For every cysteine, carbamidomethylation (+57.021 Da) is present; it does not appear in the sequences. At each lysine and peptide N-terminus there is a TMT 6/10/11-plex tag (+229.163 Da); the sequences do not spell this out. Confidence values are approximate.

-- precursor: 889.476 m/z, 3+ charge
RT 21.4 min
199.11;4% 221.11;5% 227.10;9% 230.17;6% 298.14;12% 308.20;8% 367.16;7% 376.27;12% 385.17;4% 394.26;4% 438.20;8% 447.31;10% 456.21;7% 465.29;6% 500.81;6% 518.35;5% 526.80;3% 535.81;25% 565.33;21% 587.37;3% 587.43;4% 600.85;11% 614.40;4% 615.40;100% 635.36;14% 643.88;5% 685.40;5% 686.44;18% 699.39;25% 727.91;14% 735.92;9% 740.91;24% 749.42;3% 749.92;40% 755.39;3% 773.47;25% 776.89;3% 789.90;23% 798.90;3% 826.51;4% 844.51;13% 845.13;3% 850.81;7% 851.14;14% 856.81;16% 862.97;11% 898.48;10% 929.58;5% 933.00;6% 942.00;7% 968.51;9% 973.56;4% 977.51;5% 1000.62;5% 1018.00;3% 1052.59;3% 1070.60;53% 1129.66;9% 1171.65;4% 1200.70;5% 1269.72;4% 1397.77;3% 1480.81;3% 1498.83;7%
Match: KAEAAAEAS[+79.9663]QTPEASAPAAK
P(correct): 0.99
Modifications: phosphorylation on S9
Molecular formula: C103[13C]12H192N26[15N]3O40P
Bonds covered: 16 of 19
Protein match: Small ribosomal subunit protein uS2 (rpsB, A0A6P1ZKW0)
Location: 285-304
Measured neutral mass: 2665.406 Da
Order not fixed by the main ion series: A2-E3, S9-Q10
Peak annotations:
| m/z | ion |
|---|---|
| 376.27 | y1 |
| 447.31 | y2 |
| 518.35 | y3 |
| 615.40 | y4 |
| 308.20 | y4++ |
| 686.44 | y5 |
| 773.47 | y6 |
| 844.51 | y7 |
| 973.56 | y8 |
| 1070.60 | y9 |
| 535.81 | y9++ |
| 1171.65 | y10 |
| 587.43 | b1 |
| 394.26 | b3++ |
| 929.58 | b5 |
| 465.29 | b5++ |
| 1000.62 | b6 |
| 500.81 | b6++ |
| 1129.66 | b7 |
| 565.33 | b7++ |
| 1200.70 | b8 |
| 600.85 | b8++ |
| 1052.59 | y9-H2O |
| 526.80 | y9-H2O++ |
| 1269.72 | b9-H3PO4 |
| 635.36 | b9-H3PO4++ |
| 1397.77 | b10-H3PO4 |
| 699.39 | b10-H3PO4++ |
| 1498.83 | b11-H3PO4 |
| 749.92 | b11-H3PO4++ |
| 789.90 | b11-H2O++ |
| 862.97 | b13-H3PO4++ |
| 898.48 | b14-H3PO4++ |
| 942.00 | b15-H3PO4++ |
| 977.51 | b16-H3PO4++ |
| 1018.00 | b16-NH3++ |
| 856.81 | prec-H3PO4+++ |
| 199.11 | int. TP |
| 227.10 | int. PE |
| 298.14 | int. PEA |
| 385.17 | int. PEAS |
| 456.21 | int. QTPE |
| 230.17 | tag ion |

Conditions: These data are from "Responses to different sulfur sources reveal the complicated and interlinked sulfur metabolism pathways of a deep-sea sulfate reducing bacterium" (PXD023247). The sample is from Oceanidesulfovibrio marinus. The sample: run type: fraction series; strain: CS1; material: cells. Protease for the digest: trypsin. Fragmentation: HCD; instrument: Q Exactive Plus.